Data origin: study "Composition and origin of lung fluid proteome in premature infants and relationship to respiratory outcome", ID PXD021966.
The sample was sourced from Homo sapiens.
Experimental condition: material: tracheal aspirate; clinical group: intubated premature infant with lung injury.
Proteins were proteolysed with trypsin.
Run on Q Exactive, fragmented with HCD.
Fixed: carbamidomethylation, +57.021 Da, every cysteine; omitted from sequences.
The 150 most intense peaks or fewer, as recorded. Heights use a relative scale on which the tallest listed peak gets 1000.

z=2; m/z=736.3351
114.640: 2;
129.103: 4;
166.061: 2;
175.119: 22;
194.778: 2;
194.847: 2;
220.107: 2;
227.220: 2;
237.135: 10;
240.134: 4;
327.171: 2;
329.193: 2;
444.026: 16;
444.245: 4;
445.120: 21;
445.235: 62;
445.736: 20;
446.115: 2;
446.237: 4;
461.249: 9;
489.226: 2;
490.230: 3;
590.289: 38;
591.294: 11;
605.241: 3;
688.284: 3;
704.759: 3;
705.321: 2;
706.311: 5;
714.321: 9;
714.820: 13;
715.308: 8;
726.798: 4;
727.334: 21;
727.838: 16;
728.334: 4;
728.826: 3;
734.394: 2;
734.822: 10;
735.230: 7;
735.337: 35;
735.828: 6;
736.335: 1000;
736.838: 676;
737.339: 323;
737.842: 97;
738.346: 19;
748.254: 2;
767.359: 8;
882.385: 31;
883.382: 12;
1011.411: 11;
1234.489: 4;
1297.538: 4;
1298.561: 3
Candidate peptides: unassigned